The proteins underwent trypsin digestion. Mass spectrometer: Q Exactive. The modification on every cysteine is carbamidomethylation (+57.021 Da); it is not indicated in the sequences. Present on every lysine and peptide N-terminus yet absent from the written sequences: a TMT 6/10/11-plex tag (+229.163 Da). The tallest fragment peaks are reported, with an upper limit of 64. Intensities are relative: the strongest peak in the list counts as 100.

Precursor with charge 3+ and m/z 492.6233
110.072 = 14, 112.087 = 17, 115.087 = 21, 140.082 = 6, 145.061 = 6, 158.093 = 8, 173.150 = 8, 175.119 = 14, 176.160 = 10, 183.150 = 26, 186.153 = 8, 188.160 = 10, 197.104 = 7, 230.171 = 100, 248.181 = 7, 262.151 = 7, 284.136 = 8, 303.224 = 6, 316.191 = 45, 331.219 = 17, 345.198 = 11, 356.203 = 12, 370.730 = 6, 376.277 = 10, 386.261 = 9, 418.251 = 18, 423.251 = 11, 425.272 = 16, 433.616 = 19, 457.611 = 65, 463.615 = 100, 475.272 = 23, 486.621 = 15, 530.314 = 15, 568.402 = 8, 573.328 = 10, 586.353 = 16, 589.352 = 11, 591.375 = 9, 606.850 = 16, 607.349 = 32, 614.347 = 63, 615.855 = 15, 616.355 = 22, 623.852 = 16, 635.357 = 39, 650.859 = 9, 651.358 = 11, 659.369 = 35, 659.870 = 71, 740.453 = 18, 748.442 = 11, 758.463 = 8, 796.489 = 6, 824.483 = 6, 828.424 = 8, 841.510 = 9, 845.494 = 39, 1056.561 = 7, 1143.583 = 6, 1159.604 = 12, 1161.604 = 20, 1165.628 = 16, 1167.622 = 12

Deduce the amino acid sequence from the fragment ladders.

Neutral mass 1474.848 Da (precursor m/z 492.6233, 3+).

Reading the y ions from the C-terminus, with water plus a proton (19.018) as the start:
y? 635.357: +616.339 = a gap, not read here
y? 748.442: +113.085 = L/I
y? 845.494: +97.052 = P
The last y ion falls 630.36 short of MH+, which corresponds to a gap, not read here

Start at 1.007 (a proton) and follow the b series from the N-terminus:
b1 331.219: +330.212 = T with the terminal +229.16
b2 418.251: +87.032 = S
b3 475.272: +57.021 = G
b? 841.510: +366.238 = a gap, not read here
Mass difference, last b ion to MH+ minus H2O: 616.33 = a gap, not read here

b 475.272 plus y 845.494 differs from the neutral mass plus two protons by 156.10 = R

Reading, N- to C-terminus: TSGRPL[gap 616.339] (unresolved stretches are given as masses). Leu and Ile weigh the same, so both are written L.

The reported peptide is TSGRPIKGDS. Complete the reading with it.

- K[TMT6plex]GDS: calculated 616.338, observed 616.339
Calculated mass 1474.851 Da; observed 1474.848 Da.

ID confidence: 99%
Peak identities: y4 635.357, y5 748.442, y6 845.494, y6++ 423.251, y9++ 573.328, b1 331.219, b2 418.251, b3 475.272, b4++ 316.191, b6 841.510, b4-NH3 614.347, b5-NH3++ 356.203, b6-NH3 824.483, b7-NH3++ 591.375, a1 303.224, parent-H2O+++ 486.621, int. KGD 530.314, int. PIK 568.402, int. PIKGD 740.453, immonium R-NH3 112.087, cleaved tag 230.171